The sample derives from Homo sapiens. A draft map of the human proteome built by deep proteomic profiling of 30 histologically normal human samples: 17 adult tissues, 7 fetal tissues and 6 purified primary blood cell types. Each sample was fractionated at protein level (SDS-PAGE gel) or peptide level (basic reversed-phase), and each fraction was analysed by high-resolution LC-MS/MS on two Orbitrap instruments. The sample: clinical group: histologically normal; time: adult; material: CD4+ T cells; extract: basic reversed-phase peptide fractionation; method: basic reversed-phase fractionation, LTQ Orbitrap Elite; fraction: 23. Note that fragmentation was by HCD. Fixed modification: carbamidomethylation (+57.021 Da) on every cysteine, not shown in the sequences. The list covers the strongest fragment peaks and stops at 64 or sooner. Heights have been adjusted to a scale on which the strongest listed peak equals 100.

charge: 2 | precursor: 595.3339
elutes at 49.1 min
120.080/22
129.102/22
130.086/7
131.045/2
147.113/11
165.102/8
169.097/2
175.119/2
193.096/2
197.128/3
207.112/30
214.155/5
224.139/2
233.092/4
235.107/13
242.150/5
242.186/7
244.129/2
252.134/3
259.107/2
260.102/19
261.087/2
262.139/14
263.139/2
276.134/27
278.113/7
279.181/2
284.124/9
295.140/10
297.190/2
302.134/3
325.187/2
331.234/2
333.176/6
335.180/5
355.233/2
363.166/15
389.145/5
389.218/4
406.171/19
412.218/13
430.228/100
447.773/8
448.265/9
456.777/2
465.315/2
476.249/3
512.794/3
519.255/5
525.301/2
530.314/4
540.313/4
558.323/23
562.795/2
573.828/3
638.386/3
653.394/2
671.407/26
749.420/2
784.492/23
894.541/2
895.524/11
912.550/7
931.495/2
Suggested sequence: (carb)-SFQILKPADK
Probability correct: 99%
Modifications: carbamylation on the N-terminus; Elemental formula: C54H88N14O16; Calculated monoisotopic mass: 1188.6503 Da; Precursor mass error: +2.5 ppm; Protein match: Serine/threonine-protein phosphatase PP1-alpha catalytic subunit (PPP1CA, P62136); Residues whose order the peaks leave open: none
Fragment matches: 430.228 = y4 | 276.134 = internal-FQ | 671.407 = y6 | 558.323 = y5 | 784.492 = y7 | 129.102 = y1-H2O | 120.080 = F immonium | 260.102 = b2-H2O | 406.171 = b3 | 262.139 = y2 | 412.218 = y4-H2O | 895.524 = y8-NH3 | 147.113 = y1 | 284.124 = internal-PAD | 448.265 = y8-NH3++ | 447.773 = y8-H2O++ | 912.550 = y8 | 242.186 = internal-LK | 278.113 = b2 | 130.086 = y1-NH3 | 333.176 = y3 | 214.155 = internal-QI-CO | 519.255 = b4 | 389.145 = b3-NH3 | 242.150 = internal-QI | 540.313 = y5-H2O | 530.314 = y9++ | 389.218 = internal-FQI | 244.129 = y2-H2O | 355.233 = internal-QIL | 894.541 = y8-H2O | 456.777 = y8++ | 131.045 = b1 | 297.190 = internal-KPA | 169.097 = internal-PA | 653.394 = y6-H2O